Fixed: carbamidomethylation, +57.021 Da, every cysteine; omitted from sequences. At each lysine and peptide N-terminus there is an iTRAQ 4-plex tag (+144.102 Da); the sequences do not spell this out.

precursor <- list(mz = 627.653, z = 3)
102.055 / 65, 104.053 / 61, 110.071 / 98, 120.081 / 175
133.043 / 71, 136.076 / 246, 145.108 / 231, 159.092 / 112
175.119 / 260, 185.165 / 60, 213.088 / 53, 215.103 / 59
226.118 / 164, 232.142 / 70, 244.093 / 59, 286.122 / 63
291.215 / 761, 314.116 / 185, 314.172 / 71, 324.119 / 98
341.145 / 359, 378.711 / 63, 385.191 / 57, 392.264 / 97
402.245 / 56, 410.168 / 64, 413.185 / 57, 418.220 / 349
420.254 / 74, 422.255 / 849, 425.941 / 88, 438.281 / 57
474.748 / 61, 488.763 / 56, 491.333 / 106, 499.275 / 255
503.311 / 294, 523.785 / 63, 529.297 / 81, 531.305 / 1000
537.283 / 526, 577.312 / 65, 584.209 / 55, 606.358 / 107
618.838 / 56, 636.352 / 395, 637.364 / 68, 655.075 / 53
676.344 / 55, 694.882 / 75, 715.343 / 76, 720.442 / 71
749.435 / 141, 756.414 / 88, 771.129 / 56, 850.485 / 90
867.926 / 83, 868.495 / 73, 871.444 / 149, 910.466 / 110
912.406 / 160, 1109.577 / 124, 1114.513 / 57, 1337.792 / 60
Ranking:
  SWLPQDCTLVDMK (prob. 99%)
Modified residues: only the fixed ones | Elemental formula: C77[13C]6H133N19[15N]2O24S2 | Theoretical neutral mass: 1879.9416 Da | Bond coverage: 11 of 12 | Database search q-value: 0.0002 | Residues whose order the peaks leave open: P4-Q5
Identified fragments:
mz,ion
531.305,b3+
422.255,y2+
291.215,y1+
537.283,y3+
636.352,y4+
341.145,internal PQD
418.220,b2+
503.311,a3+
145.108,whole tag
226.118,internal PQ
871.444,b6+
749.435,y5+
159.092,W immonium
850.485,y6+
756.414,b5+
133.043,C(cam) immonium
232.142,b1+
104.053,M immonium
215.103,internal VD
244.093,internal QD
1114.513,b8-H2O+

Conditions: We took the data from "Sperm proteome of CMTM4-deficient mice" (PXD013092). The sample comes from Mus musculus. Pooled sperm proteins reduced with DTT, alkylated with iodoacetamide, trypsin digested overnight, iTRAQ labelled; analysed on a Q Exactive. Sample details: material: sperm; itraq mix: Cmtm4 knockout and wild type. Protein digestion was performed with trypsin. These spectra were measured on Q Exactive.